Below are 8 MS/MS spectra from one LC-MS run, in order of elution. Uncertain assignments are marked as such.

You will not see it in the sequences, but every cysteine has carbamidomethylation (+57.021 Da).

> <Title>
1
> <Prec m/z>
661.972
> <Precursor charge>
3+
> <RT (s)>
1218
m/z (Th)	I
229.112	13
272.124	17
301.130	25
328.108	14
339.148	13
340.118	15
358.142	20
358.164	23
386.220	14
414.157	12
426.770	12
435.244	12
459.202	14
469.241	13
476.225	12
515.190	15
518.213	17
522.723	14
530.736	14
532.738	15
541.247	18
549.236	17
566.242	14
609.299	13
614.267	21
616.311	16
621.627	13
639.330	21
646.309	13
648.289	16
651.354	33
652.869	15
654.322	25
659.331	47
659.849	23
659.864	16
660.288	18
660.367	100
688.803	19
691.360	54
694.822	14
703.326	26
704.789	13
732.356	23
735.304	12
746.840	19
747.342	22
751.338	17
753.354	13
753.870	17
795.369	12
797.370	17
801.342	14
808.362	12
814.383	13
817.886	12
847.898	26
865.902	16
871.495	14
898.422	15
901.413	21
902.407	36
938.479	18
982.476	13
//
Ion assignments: 814.383 -> y8; 901.413 -> y9 +S; 703.326 -> y14^2; 746.840 -> y15^2 +S; 797.370 -> y16^2 +T; 847.898 -> y17^2 +T; 898.422 -> y18^2 +T; 982.476 -> y10-18; 694.822 -> y14-17^2; 272.124 -> b3-18; 747.342 -> y15^2 M+1
ID: STTTTSGSNFVSGSSHSPSR (confidence 0.90)

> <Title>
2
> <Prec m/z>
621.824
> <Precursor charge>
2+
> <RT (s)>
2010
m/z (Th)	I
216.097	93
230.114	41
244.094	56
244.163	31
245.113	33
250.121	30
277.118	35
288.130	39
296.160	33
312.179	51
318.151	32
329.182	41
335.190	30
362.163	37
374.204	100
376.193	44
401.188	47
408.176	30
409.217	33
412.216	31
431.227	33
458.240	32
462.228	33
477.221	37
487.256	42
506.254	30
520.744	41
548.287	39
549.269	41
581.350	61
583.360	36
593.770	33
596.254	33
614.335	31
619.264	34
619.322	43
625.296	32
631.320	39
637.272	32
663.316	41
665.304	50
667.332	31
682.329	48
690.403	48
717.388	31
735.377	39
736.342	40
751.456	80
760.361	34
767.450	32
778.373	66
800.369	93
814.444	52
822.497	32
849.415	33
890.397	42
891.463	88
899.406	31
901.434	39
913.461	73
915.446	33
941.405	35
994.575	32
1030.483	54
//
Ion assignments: 548.287 -> y4; 663.316 -> y5 +D; 800.369 -> y6 +H; 913.461 -> y7 +L; 216.097 -> b2 +SQ; 329.182 -> b3 +L
ID: SQLLHDIEMR as its M+1 isotope (confidence 0.65)

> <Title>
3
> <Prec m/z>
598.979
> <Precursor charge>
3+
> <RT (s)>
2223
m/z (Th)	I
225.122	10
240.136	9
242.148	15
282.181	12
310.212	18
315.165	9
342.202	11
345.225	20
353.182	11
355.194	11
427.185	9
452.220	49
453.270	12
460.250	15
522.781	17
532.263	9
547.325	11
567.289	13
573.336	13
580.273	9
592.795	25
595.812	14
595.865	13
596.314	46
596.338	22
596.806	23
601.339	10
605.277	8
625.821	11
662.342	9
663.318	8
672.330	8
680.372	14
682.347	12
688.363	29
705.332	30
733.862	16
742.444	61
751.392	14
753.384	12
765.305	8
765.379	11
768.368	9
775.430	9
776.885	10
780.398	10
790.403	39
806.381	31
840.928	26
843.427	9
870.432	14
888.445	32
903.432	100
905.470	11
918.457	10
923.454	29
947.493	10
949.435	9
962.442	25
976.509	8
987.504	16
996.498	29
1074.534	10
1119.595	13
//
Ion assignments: 547.325 -> y5; 662.342 -> y6 +D; 775.430 -> y7 +L; 1119.595 -> y10 +TDK; 625.821 -> y11^2 +M; 733.862 -> y13^2 +SE; 790.403 -> y14^2 +L; 840.928 -> y15^2 +T; 310.212 -> b3-18
ID: LTLSEMTDKLDSANKK as its M+1 isotope (confidence 0.90)

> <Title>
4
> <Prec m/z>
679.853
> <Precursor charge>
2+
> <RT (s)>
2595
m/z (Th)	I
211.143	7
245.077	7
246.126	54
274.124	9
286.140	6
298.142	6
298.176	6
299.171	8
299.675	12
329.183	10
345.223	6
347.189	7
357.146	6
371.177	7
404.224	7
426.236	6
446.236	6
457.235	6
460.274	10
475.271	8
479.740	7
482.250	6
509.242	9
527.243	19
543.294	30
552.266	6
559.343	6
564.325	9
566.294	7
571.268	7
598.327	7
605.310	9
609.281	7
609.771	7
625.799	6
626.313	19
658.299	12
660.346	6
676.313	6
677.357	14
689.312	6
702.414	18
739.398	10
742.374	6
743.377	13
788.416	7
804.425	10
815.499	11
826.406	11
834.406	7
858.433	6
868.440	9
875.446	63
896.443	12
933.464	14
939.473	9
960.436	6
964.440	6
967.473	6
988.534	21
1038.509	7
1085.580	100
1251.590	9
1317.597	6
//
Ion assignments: 347.189 -> y3 +EAK; 460.274 -> y4 +L; 559.343 -> y5 +V; 788.416 -> y7 +ND; 875.446 -> y8 +S; 988.534 -> y9 +I; 1085.580 -> y10 +P; 543.294 -> y10^2; 274.124 -> b2 +CL; 371.177 -> b3 +P; 329.183 -> y3-18; 858.433 -> y8-17; 246.126 -> a2; 211.143 -> int. LP; 298.176 -> int. PIS; 527.243 -> int. PISND; 626.313 -> int. PISNDV
ID: CLPISNDVLEAK (confidence 0.99)

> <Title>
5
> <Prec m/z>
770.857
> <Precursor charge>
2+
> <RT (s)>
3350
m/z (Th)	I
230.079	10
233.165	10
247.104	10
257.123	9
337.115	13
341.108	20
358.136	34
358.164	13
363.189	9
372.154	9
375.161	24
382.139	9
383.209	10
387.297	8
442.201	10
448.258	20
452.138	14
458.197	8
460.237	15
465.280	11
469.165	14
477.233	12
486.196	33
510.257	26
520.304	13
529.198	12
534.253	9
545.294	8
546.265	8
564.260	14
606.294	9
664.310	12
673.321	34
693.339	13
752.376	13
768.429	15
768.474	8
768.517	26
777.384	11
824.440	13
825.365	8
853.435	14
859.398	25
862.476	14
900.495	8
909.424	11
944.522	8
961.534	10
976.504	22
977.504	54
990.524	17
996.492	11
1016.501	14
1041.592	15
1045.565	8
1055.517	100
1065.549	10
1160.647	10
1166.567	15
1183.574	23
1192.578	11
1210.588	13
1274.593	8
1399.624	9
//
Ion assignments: 363.189 -> y3 +TDK; 510.257 -> y4 +F; 673.321 -> y5 +Y; 859.398 -> y6 +W; 1055.517 -> y8 +PV; 1183.574 -> y9 +Q; 230.079 -> b2 +N[Deamidated]N; 358.136 -> b3 +Q; 486.196 -> b4 +Q; 1166.567 -> y9-17; 341.108 -> b3-17; 469.165 -> b4-17; 664.310 -> b6-18; 458.197 -> a4; 383.209 -> int. PVW; 693.339 -> int. PVWYF
ID: N[Deamidated]NQQPVWYFTDK (confidence 0.50); alternatively NN[Deamidated]QQPVWYFTDK (confidence 0.45)

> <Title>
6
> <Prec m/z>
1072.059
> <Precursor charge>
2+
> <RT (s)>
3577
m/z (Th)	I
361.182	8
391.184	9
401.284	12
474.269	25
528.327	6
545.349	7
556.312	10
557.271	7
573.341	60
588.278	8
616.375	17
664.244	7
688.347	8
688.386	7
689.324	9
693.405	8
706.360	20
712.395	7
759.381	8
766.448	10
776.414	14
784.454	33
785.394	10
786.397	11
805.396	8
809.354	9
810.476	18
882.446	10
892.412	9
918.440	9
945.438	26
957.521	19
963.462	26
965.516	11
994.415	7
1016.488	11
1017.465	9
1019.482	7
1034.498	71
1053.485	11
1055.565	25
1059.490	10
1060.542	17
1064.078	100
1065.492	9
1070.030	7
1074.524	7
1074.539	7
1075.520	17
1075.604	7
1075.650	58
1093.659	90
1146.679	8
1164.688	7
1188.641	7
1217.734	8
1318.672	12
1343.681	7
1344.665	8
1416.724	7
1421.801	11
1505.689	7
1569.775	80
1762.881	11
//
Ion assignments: 1344.665 -> y14; 1569.775 -> y17 +PGA; 785.394 -> y17^2; 361.182 -> b3 +NVF; 474.269 -> b4 +L; 573.341 -> b5 +V; 1055.565 -> b11; 556.312 -> b5-17; 545.349 -> a5
ID: NVFLVPGAEAGEPSLSALGDAK as its M+1 isotope (confidence 0.45)

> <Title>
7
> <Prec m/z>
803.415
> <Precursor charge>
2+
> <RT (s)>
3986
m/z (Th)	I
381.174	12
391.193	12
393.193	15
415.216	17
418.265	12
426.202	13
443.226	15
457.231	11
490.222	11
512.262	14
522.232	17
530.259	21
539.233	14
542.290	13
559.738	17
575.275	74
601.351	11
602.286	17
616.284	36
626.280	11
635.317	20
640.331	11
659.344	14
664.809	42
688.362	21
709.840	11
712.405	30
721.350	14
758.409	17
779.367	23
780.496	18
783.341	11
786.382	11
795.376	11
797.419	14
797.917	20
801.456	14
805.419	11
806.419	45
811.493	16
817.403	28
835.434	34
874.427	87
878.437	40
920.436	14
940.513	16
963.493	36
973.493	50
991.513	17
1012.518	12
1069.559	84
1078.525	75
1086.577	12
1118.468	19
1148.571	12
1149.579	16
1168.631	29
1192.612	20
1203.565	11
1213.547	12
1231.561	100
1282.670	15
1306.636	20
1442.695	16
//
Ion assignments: 393.193 -> y3 +SMR; 522.232 -> y4 +E; 635.317 -> y5 +L; 835.434 -> y7 +SL; 963.493 -> y8 +Q; 1078.525 -> y9 +D; 1306.636 -> y11 +DL; 415.216 -> b4; 1282.670 -> b12-18
ID: SVLDLDQSLLESMR (confidence 0.99)

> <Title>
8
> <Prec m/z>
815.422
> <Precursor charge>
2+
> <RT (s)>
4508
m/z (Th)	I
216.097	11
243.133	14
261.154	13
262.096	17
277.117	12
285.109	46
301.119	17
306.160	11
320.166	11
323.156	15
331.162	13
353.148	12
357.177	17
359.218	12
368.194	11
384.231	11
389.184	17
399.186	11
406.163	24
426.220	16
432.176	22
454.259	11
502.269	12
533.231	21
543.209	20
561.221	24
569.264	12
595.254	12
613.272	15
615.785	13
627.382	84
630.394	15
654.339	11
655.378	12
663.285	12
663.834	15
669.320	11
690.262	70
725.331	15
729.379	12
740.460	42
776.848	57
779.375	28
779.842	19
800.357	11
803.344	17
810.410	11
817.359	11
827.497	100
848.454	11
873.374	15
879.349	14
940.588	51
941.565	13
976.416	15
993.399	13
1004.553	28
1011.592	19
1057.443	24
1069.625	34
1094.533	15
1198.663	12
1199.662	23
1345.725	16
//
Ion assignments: 627.382 -> y5; 740.460 -> y6 +I; 827.497 -> y7 +S; 940.588 -> y8 +I; 1069.625 -> y9 +E; 1198.663 -> y10 +E; 1345.725 -> y11 +F; 285.109 -> b2 +[Delta:H(2)C(2)]-EE; 432.176 -> b3 +F; 561.221 -> b4 +E; 690.262 -> b5 +E; 803.344 -> b6 +I; 729.379 -> y12-17^2; 543.209 -> b4-18; 243.133 -> int. EI; 277.117 -> int. EF; 406.163 -> int. EFE
ID: [Delta:H(2)C(2)]-EEFEEISIPILER (confidence 0.90)

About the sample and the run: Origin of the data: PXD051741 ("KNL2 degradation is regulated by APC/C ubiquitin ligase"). Species of origin: Arabidopsis thaliana. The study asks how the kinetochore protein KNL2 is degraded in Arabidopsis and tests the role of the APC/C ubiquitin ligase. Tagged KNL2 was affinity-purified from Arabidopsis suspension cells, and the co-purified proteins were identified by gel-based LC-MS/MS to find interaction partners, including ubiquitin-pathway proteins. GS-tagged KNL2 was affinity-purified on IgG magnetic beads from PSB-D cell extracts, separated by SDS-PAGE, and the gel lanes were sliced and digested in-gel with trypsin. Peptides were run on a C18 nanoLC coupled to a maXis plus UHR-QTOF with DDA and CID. Experimental condition: extract: IgG bead affinity purification, in-gel tryptic digest. The protease used was trypsin. Data were collected on maXis.